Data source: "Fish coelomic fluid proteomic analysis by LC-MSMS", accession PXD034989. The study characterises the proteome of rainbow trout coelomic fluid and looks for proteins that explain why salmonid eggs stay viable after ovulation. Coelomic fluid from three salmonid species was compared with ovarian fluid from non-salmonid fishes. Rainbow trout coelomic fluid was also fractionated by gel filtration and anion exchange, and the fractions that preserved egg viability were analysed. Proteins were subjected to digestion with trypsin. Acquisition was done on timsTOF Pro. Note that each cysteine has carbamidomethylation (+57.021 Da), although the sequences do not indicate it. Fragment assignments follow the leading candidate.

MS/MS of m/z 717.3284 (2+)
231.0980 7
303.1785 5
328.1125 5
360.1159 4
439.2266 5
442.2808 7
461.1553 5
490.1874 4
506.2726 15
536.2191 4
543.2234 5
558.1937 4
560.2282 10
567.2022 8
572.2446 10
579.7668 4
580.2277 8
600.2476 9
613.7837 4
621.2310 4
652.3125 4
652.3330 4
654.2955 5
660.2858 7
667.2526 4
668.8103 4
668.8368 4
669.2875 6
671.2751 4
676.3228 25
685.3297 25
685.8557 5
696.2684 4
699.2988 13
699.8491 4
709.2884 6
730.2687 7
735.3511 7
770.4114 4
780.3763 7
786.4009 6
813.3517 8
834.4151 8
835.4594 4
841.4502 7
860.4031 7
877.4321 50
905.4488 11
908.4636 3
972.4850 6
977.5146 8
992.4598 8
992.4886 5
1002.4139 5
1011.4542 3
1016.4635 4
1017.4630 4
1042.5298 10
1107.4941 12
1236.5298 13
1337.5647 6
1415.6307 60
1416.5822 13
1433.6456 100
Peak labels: y4 = 506.2726, y6 = 735.3511, y7 = 834.4151, y8 = 905.4488, y9 = 1042.5298, b5 = 600.2476, b6 = 699.2988, b7 = 813.3517, y4-64 = 442.2808, y7-64 = 770.4114, y8-64 = 841.4502, a5 = 572.2446, prec-64^2+ = 685.3297, prec = 1433.6456
Match: EFDHAVNDALM[+15.9949]R
Match confidence: very likely, 90%
Modifications: oxidation on M11 | Chemical formula: C60H92N18O21S | Precursor error: +1.2 ppm | Share of listed intensity explained: 37% | From protein: Multiple inositol polyphosphate phosphatase 1 (LOC116055165, A0A8C9ZC02) | Location: 199-210 | Observed mass: 1432.642 Da